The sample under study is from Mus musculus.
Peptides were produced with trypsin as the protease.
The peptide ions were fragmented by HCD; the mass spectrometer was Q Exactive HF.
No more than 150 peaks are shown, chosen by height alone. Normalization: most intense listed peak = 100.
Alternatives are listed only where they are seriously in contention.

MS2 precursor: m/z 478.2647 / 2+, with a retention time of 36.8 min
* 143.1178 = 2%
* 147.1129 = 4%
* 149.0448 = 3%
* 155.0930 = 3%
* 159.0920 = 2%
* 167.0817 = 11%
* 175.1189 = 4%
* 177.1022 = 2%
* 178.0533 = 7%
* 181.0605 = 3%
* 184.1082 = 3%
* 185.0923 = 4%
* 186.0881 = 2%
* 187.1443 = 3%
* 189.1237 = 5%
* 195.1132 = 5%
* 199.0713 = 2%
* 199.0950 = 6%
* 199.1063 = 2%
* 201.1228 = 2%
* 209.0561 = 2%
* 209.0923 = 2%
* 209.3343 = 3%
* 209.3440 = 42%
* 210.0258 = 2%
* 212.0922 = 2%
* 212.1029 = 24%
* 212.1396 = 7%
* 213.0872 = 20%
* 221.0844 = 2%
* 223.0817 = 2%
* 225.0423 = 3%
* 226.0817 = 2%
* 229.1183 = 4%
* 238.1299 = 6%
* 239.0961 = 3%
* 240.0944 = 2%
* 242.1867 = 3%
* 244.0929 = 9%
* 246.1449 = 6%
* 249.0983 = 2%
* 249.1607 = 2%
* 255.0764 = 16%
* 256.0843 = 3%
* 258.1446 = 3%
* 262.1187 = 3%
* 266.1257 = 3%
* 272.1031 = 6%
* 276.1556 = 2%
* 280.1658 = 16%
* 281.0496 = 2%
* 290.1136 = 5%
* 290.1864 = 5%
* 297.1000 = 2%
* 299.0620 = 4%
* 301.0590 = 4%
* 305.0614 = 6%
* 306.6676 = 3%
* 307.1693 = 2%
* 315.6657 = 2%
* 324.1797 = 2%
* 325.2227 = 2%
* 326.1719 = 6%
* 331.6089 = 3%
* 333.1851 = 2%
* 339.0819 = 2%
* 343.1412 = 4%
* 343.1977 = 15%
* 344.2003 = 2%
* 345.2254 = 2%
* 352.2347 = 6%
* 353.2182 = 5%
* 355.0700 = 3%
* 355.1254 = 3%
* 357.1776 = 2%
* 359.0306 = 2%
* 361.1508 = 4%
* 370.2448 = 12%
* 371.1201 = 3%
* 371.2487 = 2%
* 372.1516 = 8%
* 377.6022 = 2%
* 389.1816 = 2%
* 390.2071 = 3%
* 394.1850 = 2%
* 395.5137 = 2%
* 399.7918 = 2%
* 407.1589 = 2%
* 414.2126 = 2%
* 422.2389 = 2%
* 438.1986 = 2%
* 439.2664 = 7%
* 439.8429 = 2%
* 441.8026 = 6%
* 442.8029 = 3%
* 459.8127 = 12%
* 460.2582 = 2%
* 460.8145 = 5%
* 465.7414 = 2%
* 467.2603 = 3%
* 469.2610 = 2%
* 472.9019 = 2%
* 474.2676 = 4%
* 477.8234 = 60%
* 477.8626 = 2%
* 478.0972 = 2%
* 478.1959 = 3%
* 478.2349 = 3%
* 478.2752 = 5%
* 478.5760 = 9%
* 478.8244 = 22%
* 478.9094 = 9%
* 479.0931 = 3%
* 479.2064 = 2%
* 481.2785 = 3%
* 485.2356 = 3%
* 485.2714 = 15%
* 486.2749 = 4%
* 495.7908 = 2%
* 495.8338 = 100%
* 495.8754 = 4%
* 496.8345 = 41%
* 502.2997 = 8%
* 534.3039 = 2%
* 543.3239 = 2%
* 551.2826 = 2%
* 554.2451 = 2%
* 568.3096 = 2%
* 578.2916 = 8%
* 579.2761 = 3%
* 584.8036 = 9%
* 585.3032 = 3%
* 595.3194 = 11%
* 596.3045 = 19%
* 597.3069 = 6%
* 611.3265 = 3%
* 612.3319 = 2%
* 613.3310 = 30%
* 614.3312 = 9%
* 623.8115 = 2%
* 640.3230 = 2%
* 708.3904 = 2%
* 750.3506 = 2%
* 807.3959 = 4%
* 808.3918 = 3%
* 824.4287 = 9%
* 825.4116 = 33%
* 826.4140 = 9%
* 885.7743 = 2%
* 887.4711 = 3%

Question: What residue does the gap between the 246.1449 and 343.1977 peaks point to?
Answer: Measured gap 97.0528 versus residue mass 97.0528: a match to proline (P).

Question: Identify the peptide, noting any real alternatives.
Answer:
* KLQDQPNI [confident, 99%]

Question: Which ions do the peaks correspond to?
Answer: y2+ (246.14); y3+ (343.20); b2+ (242.19); b3+ (370.24); b4+ (485.27); b5+ (613.33); b7+ (824.43); y2-NH3+ (229.12); y3-NH3+ (326.17); b3-H2O+ (352.23); b3-NH3+ (353.22); b4-H2O+ (467.26); b5-H2O+ (595.32); b5-NH3+ (596.30); b7-NH3+ (807.40); precursor-H2O++ (469.26); int LQD (357.18); int QDQ (372.15); int LQDQ (485.24); y3+ isotope (344.20); b3+ isotope (371.25); b4+ isotope (486.27); b5-NH3+ isotope (597.31); b5+ isotope (614.33); b7-NH3+ isotope (808.39)

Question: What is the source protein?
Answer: Pregnancy zone protein (Pzp, Q61838), residues 1417 to 1424.

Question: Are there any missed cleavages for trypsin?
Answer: After K1; 1 in total.

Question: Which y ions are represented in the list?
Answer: y2 and y3.

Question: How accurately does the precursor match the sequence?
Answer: The calculated value is m/z 478.2640, and the resulting error is +1.5 ppm.